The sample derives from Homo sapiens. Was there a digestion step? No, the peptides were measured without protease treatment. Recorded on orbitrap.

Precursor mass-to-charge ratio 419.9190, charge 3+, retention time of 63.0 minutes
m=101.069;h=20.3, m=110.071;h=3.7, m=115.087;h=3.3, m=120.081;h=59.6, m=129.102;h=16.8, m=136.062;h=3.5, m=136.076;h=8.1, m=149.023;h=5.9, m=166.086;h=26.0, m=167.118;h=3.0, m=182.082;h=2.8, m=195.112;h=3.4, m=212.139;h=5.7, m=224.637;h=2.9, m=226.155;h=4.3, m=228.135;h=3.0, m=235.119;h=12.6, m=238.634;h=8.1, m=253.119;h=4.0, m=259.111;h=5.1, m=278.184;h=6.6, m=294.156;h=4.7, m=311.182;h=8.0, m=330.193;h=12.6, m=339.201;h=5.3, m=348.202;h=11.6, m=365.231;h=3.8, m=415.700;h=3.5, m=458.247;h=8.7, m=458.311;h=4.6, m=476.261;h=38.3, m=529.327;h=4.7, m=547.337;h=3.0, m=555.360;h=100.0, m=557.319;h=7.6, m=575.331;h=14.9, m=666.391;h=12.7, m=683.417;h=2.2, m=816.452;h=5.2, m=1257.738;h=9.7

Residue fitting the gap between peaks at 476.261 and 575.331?
The step is 99.070; valine (V) has residue mass 99.068 and matches it.

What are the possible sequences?
HPIQVQPGRIL
Confidence in the match: near certain, 99%

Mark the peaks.
555.360: y5+, 476.261: b4+, 575.331: b5+, 666.391: y6-NH3+, 235.119: b2+, 330.193: b3-H2O+, 348.202: b3+, 1257.738: p+, 458.247: b4-H2O+, 238.634: b4++, 311.182: int(PGR), 557.319: b5-H2O+, 278.184: y5++, 339.201: int(PIQ), 458.311: y4+, 110.071: H immonium, 228.135: int(QV), 547.337: a5+, 683.417: y6+

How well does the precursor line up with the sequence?
Calculated m/z: 419.9191; error: -0.1 ppm.

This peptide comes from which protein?
Phosphorylase b kinase regulatory subunit alpha, liver isoform (PHKA2, P46019), residues 469 to 479.

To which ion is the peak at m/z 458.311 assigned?
The signal at m/z 458.311 corresponds to y4+, namely the last 4 residues (GRIL), charge 1+.

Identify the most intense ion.
The ion observed at m/z 555.360 is y5+. It represents the last 5 residues (PGRIL), charge 1+.